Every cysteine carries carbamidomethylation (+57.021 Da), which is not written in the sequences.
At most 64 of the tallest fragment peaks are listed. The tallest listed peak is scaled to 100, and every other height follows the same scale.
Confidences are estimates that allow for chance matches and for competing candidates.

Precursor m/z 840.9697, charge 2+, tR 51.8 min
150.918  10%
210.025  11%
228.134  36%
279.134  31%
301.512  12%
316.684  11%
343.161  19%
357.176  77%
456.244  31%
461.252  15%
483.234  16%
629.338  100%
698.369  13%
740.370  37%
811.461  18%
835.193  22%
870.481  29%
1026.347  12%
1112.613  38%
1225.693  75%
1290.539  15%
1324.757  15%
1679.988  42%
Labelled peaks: 461.252 [y3], 629.338 [y5], 870.481 [y7], 1112.613 [y9], 1225.693 [y10], 1324.757 [y11], 228.134 [b2], 357.176 [b3], 456.244 [b4], 698.369 [b6], 811.461 [b7], 740.370 [y6-NH3], 343.161 [int. NEV], 483.234 [int. QPAW]
Proposed sequence: LNEVIELLQPAWQK
ID confidence: 99%
PTMs: none | Elemental formula: C78H125N19O22 | Precursor error: +0.1 ppm | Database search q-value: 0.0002 | Precursor neutral mass: 1679.925 Da | Residues whose order the peaks leave open: L1-N2, L8-Q9, P10-A11, W12-K14

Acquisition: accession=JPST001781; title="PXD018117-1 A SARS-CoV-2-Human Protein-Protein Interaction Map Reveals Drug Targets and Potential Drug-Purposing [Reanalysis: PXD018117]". Affinity-purification mass spectrometry was used to map physical interactions between 26 SARS-CoV-2 proteins, used as baits, and human host proteins in cultured human cells, to find druggable host factors. Cleavage enzyme: trypsin. Instrument of acquisition: Q Exactive Plus.